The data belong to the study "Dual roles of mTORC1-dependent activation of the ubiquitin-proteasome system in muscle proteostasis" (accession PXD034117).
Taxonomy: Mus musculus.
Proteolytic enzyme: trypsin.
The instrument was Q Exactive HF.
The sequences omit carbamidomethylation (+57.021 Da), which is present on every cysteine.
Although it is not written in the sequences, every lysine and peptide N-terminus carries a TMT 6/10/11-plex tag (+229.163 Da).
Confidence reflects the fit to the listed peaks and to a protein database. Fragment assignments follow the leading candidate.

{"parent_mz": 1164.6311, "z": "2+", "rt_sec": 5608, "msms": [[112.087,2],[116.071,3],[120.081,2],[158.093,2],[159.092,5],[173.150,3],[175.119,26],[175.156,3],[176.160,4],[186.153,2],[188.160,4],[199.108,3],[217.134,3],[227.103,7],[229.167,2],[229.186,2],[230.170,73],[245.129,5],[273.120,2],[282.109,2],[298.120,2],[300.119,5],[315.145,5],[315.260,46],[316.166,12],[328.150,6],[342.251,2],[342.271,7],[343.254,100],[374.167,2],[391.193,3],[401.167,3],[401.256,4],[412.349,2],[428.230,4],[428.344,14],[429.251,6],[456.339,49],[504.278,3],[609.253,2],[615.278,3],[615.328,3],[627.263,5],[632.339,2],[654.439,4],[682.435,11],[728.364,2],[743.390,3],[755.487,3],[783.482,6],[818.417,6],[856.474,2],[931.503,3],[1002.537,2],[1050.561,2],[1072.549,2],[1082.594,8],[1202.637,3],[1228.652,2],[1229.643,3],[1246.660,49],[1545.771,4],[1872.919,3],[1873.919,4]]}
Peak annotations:
mz,ion
175.119,y1 +R
391.193,y3 +TD
504.278,y4 +I
632.339,y5 +Q
818.417,y6 +W
931.503,y7 +I
1002.537,y8 +A
1246.660,y10 +PF
1545.771,y13 +PSD
1872.919,y16 +PET
343.254,b1 +L
456.339,b2 +L
682.435,b4 +PE
783.482,b5 +T
1082.594,b8 +PSD
158.093,y1-NH3
273.120,y2-NH3
374.167,y3-NH3
1228.652,y10-H2O
1229.643,y10-NH3
315.260,a1
428.344,a2
654.439,a4
755.487,a5
199.108,int TP
217.134,int PF-CO
227.103,int PE
245.129,int PF
282.109,int PSD-H2O
300.119,int PSD
315.145,int WQ
316.166,int PFA
328.150,int PET
401.167,int TPSD
428.230,int IWQ
429.251,int PFAI
615.278,int PSDPFA
615.328,int PFAIW
627.263,int PETPSD
743.390,int PFAIWQ
112.087,immonium R-NH3
120.081,immonium F
159.092,immonium W
230.170,whole tag
1873.919,y16 isotope
Candidate sequences:
1. LLPETPSDPFAIWQITDR: 99%
Mods: only the fixed ones
Calculated monoisotopic mass: 2327.2364 Da
Mass error: +4.8 ppm
Matched intensity: 91%
Cleavages seen: 12 of 17
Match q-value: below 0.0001
From protein: Collagen alpha-1(XII) chain (Col12a1, Q60847)
Protein positions: 2587-2604
Protein's organism: Mus musculus
Precursor neutral mass: 2327.248 Da